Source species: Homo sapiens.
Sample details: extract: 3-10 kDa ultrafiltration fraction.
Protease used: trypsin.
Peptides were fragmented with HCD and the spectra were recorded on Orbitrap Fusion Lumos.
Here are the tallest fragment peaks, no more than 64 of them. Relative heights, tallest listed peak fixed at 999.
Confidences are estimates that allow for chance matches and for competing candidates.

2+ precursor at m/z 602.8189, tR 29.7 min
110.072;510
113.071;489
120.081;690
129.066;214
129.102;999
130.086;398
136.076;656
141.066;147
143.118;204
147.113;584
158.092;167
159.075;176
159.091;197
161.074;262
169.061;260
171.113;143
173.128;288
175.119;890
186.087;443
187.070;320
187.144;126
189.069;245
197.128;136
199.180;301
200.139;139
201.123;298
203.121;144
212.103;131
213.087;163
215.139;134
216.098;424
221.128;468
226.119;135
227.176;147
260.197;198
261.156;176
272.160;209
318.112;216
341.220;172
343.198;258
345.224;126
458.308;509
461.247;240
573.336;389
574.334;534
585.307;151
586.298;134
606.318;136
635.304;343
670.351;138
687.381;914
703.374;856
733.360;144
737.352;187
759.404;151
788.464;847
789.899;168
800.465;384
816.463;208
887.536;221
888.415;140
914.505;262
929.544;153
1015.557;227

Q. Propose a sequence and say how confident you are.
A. GEMVTILAQSR - highly likely, 90%

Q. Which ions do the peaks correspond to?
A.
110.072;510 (unassigned)
113.071;489 (unassigned)
120.081;690 (unassigned)
129.066;214 (unassigned)
129.102;999 (unassigned)
130.086;398 (unassigned)
136.076;656 (unassigned)
141.066;147 (unassigned)
143.118;204 (unassigned)
147.113;584 (unassigned)
158.092;167 (y1-NH3)
159.075;176 (a2)
159.091;197 (unassigned)
161.074;262 (unassigned)
169.061;260 (b2-H2O)
171.113;143 (unassigned)
173.128;288 (unassigned)
175.119;890 (y1)
186.087;443 (unassigned)
187.070;320 (b2)
187.144;126 (unassigned)
189.069;245 (unassigned)
197.128;136 (unassigned)
199.180;301 (unassigned)
200.139;139 (unassigned)
201.123;298 (unassigned)
203.121;144 (unassigned)
212.103;131 (unassigned)
213.087;163 (unassigned)
215.139;134 (unassigned)
216.098;424 (unassigned)
221.128;468 (unassigned)
226.119;135 (unassigned)
227.176;147 (unassigned)
260.197;198 (unassigned)
261.156;176 (unassigned)
272.160;209 (unassigned)
318.112;216 (b3)
341.220;172 (unassigned)
343.198;258 (unassigned)
345.224;126 (unassigned)
458.308;509 (unassigned)
461.247;240 (y4)
573.336;389 (unassigned)
574.334;534 (y5)
585.307;151 (unassigned)
586.298;134 (unassigned)
606.318;136 (unassigned)
635.304;343 (unassigned)
670.351;138 (unassigned)
687.381;914 (unassigned)
703.374;856 (unassigned)
733.360;144 (unassigned)
737.352;187 (unassigned)
759.404;151 (unassigned)
788.464;847 (y7)
789.899;168 (unassigned)
800.465;384 (unassigned)
816.463;208 (unassigned)
887.536;221 (y8)
888.415;140 (unassigned)
914.505;262 (unassigned)
929.544;153 (unassigned)
1015.557;227 (unassigned)
Likely co-fragmented peptide: GMTNINDGLLR, 2+, precursor 602.31. Ions: b2 189.069, y4 458.308, y5 573.336, y6 687.381, y7 800.465, y8 914.505, y9 1015.557